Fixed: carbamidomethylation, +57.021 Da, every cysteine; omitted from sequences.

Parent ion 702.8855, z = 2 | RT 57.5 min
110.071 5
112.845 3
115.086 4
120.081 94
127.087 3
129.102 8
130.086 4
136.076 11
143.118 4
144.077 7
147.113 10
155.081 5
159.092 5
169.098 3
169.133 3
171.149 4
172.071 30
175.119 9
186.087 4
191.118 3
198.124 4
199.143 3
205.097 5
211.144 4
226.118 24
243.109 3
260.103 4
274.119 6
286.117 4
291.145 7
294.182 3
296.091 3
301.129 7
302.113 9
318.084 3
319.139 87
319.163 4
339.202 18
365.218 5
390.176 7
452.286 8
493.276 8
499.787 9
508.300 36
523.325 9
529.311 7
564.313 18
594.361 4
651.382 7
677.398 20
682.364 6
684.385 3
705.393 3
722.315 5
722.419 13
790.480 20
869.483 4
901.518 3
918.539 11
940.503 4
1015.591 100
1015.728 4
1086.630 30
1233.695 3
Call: NGFAPQILAQAFK
Reliability: very strong
Modified residues: none
Formula: C66H101N17O17
Calculated mass: 1403.7561 Da
Precursor error: +0.2 ppm
Share of listed intensity explained: 80%
Cleavages seen: 11 of 12
Precursor neutral mass: 1403.756 Da
Residues whose order the peaks leave open: N1-G2
Identified fragments: 147.113: y1; 294.182: y2; 365.218: y3; 493.276: y4; 564.313: y5; 677.398: y6; 339.202: y6^2+; 790.480: y7; 918.539: y8; 1015.591: y9; 508.300: y9^2+; 1086.630: y10; 1233.695: y11; 172.071: b2; 319.139: b3; 390.176: b4; 129.102: y1-H2O; 130.086: y1-NH3; 901.518: y8-NH3; 499.787: y9-NH3^2+; 301.129: b3-H2O; 302.113: b3-NH3; 144.077: a2; 291.145: a3; 169.098: internal-AP; 198.124: internal-PQ-CO; 205.097: internal-GF; 226.118: internal-PQ; 452.286: internal-PQIL; 523.325: internal-PQILA; 651.382: internal-PQILAQ; 120.081: immonium F

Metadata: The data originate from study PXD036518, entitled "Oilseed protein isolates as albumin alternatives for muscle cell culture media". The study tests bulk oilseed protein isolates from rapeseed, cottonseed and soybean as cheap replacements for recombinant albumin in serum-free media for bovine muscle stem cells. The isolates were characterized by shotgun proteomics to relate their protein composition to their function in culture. Experimental condition: organism: Brassica napus; material: rapeseed protein isolate; extract: alkaline extraction, acid precipitation, soluble at pH 7.2, ultrafiltration 3 kDa. Enzymatic digestion was performed using trypsin. Which instrument and fragmentation? Orbitrap Exploris 480 and HCD.